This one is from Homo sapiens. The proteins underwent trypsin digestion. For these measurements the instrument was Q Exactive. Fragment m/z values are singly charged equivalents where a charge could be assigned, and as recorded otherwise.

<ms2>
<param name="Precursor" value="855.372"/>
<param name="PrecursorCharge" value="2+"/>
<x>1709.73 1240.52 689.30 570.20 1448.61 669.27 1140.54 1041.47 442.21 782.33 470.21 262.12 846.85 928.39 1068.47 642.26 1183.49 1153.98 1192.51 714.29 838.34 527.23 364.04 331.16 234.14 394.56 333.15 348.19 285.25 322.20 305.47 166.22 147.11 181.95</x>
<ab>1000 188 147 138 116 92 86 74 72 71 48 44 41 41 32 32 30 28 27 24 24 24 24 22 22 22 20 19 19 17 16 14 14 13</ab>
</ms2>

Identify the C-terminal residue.
K, that is, lysine.

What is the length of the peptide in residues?
It contains 15 residues.

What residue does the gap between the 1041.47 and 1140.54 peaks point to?
A gap of 99.07 fits valine (V), residue mass 99.07.

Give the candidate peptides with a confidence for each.
FNAHGDANTIVC[Cysteinyl]NSK (prob. 90%)

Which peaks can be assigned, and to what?
mz,ion
147.11,y1
234.14,y2
262.12,b2
331.16,y3-NH3
333.15,b3
348.19,y3
442.21,a4
470.21,b4
527.23,b5
570.20,y4
642.26,b6
669.27,y5
689.30,y12++
782.33,b14++
846.85,precursor-NH3++
928.39,b9
1041.47,b10
1068.47,y9
1140.54,b11
1183.49,y10
1240.52,y11
1448.61,y13
1709.73,precursor

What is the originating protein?
Galectin-1 (LGALS1, P09382), residues 50 to 64.

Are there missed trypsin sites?
None present.

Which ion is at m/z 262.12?
m/z 262.12 is b2: the first 2 residues (FN), charge 1+.